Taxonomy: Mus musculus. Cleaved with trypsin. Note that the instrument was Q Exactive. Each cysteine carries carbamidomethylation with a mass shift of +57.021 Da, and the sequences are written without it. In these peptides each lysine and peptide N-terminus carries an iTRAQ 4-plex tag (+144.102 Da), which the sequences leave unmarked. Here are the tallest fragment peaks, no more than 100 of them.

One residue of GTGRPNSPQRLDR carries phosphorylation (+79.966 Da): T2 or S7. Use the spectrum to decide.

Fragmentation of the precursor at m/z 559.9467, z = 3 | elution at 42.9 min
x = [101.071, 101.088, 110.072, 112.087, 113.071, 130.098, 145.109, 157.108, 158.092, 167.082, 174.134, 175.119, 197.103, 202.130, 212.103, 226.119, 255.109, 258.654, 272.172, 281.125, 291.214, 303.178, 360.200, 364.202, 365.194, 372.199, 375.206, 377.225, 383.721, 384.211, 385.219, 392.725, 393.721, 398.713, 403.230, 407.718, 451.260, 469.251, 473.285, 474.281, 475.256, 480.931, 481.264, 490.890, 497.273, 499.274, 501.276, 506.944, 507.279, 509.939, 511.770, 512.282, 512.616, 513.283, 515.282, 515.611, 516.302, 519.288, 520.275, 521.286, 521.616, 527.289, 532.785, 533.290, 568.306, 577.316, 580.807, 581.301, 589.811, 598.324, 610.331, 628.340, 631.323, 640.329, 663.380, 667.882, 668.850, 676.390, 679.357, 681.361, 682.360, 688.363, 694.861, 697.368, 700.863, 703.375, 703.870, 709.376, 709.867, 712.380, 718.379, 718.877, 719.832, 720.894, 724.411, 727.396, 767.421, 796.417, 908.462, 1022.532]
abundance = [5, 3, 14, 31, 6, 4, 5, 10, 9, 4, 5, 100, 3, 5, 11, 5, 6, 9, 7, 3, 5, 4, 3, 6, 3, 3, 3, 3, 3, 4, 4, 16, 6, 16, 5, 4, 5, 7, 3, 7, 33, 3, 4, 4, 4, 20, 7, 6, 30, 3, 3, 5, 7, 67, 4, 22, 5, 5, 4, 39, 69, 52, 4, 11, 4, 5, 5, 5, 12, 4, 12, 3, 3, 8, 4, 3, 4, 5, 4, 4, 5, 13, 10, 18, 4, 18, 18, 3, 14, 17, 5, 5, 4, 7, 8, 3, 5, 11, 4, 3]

The modification is placed on S7, which gives GTGRPNS[+79.9663]PQRLDR. The observation of b4++ at 258.654, b6++ at 364.202 and b4+ at 516.302 is consistent with S7 and inconsistent with T2.

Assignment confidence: firm, 99%
Peaks accounted for:
  101.071 imm. Q
  112.087 imm. R-NH3
  145.109 intact tag
  157.108 y1-H2O+
  158.092 y1-NH3+
  174.134 a1+
  175.119 y1+
  202.130 b1+
  258.654 b4++
  303.178 b2+
  360.200 b3+
  364.202 b6++
  383.721 y6-H2O++
  384.211 y6-NH3++
  385.219 y3-H2O+
  392.725 y6++
  398.713 b7-H3PO4++
  403.230 y3+
  499.274 b4-NH3+
  516.302 b4+
  527.289 precursor-H3PO4+++
  532.785 y9-H3PO4++
  610.331 internal PQRLD
  703.375 b12-H3PO4++
  703.870 b12-H3PO4++ M+1
  727.396 b6+
  767.421 y6-NH3+
  796.417 b7-H3PO4+